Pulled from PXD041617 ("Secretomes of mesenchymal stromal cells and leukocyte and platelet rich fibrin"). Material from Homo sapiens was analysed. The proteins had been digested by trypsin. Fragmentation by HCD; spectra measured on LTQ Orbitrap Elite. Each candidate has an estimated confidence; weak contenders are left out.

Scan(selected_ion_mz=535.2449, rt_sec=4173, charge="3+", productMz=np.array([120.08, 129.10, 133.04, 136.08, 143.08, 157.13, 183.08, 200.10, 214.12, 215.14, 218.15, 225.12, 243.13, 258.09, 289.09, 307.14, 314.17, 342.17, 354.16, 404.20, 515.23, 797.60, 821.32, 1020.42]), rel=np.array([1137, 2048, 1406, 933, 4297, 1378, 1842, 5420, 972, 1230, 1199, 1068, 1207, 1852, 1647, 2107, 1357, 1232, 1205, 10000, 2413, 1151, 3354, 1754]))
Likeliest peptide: (+43.01)-VAQLEAQC(+57.02)QEPC(+57.02)K
Assignment confidence: 85%
Modifications: carbamylation on the N-terminus, carbamidomethylation on C8 and carbamidomethylation on C12 | Elemental formula: C64H106N20O24S2 | Calculated mass: 1602.7130 Da | Precursor mass error: -0.1 ppm | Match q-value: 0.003 | Protein: Fibrinogen gamma chain (FGG, P02679) | Protein positions: 154-166 | Taxon: Homo sapiens
Annotation: 404.20 (y3), 200.10 (internal AQ), 143.08 (b1), 821.32 (y6), 515.23 (y4-18), 307.14 (y2), 129.10 (y1-18), 258.09 (internal PC(+57.02)), 1020.42 (y8), 289.09 (internal QC(+57.02)), 133.04 (imm(C(cam))), 314.17 (internal LEA), 342.17 (b3), 215.14 (internal LE-28), 243.13 (internal LE), 225.12 (internal LE-18), 214.12 (b2)